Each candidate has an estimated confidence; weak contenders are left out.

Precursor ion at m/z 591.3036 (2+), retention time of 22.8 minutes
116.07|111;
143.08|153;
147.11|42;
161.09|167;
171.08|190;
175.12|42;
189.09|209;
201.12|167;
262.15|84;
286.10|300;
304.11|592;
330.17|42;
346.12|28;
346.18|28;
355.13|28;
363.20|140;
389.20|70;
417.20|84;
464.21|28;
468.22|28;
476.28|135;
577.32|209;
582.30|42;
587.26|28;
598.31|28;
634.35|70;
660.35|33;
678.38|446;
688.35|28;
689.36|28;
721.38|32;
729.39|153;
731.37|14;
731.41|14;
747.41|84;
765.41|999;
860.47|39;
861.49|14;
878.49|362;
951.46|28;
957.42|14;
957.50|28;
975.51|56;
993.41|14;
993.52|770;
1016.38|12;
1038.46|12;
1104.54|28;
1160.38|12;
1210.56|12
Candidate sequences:
  STDLSTTLTSR: 99%
PTMs: none
Chemical formula: C47H84N14O21
Error: -0.8 ppm
Share of listed intensity explained: 83%
Backbone bonds with an ion: 9 of 10
Protein: Monothiol glutaredoxin-S17 (LOC101504190, A0A1S2YIG2)
Position in protein: 278-288
Protein's organism: Cicer arietinum
Observed mass: 1180.593 Da
Residues the ladder does not order: S1-T2
Fragment ions:
mz,ion
161.09,a_2
171.08,b_2-H2O
175.12,y_1
189.09,b_2
201.12,int LS
262.15,y_2
286.10,b_3-H2O
304.11,b_3
363.20,y_3
389.20,a_4
417.20,b_4
476.28,y_4
577.32,y_5
582.30,parent-H2O²⁺
587.26,b_6-H2O
678.38,y_6
747.41,y_7-H2O
765.41,y_7
860.47,y_8-H2O
878.49,y_8
975.51,y_9-H2O
993.52,y_9

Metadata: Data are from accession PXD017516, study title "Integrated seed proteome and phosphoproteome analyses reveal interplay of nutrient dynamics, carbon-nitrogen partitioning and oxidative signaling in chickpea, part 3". The sample analysed here came from Cicer arietinum. Phosphoproteome study of chickpea seeds across three sequential developmental phases (nutrient synthesis, accumulation and utilization), spanning the photoheterotrophic developing seed to mature and germinating seeds. TiO2-enriched phosphopeptides from each phase were analysed in triplicate. The digestion used trypsin. MS used: TripleTOF 6600.